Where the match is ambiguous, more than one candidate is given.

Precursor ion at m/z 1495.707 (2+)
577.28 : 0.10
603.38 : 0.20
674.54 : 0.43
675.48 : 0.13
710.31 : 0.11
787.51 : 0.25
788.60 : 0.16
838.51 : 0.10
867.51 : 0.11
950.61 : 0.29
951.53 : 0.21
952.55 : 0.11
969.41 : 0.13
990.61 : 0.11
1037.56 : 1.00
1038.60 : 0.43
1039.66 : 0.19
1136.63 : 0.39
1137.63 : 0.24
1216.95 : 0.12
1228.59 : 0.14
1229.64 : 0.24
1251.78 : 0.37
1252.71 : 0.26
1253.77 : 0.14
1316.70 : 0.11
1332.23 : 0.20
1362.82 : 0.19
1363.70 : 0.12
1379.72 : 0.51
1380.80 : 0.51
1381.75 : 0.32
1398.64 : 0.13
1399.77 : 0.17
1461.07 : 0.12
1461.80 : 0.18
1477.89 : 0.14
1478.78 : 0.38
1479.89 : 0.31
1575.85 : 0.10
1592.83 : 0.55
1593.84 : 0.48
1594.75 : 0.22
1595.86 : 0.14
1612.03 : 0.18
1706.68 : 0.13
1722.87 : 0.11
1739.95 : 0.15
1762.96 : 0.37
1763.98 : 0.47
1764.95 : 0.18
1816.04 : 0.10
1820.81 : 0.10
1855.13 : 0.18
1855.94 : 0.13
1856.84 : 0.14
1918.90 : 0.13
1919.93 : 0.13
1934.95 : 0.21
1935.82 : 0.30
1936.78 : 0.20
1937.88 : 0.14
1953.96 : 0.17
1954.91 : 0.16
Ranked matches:
1. NVNNDAVQNSGDGLNVQDVSYIANENVK	very high
Calculated monoisotopic mass: 2989.4013 Da | Intensity explained: 63% | Cleavages seen: 14 of 27 | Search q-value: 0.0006 | Protein match: Serine protease Do (SAMN02745229_03004, A0A1M6AQZ5) | Position in protein: 9-36 | Protein's organism: Butyrivibrio fibrisolvens | Residues the ladder does not order: N1-N3, N4-N9, G11-D12, G13-L14, N24-K28
Fragment matches: 1037.56 (y(9)); 1592.83 (y(14)); 1379.72 (y(12)); 1593.84 (y(14) isotope); 1763.98 (y(16) isotope); 1038.60 (y(9) isotope); 674.54 (y(6)); 1136.63 (y(10)); 1478.78 (y(13)); 1251.78 (y(11)); 1762.96 (y(16)); 1479.89 (y(13) isotope); 950.61 (y(8)); 1252.71 (y(11) isotope); 787.51 (y(7)); 1137.63 (y(10) isotope); 1934.95 (y(18)); 1332.23 (y(25)++); 603.38 (y(5)); 1461.80 (y(13)-NH3); 1953.96 (b(19)); 788.60 (y(7) isotope); 1954.91 (b(19) isotope); 1739.95 (b(17)); 1228.59 (b(12)); 969.41 (b(9)); 675.48 (y(6) isotope); 1398.64 (b(14)); 710.31 (b(7)-NH3); 1722.87 (b(17)-NH3); 1575.85 (y(14)-NH3); 838.51 (b(8)-NH3)

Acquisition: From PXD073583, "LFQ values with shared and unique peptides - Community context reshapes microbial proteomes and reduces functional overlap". Synthetic consortia of gut-derived bacteria were grown as single cultures, pairwise cultures and four-member communities in YCFA medium with wheat straw fiber or fructose as the carbon source. Proteomes of cell pellets and supernatants were profiled to test how community partners, versus carbon source, shape each species' protein abundance and functional overlap. Protease: trypsin. Fragmentation technique: CID. Low-resolution MS/MS; allow 0.5 m/z on fragment masses.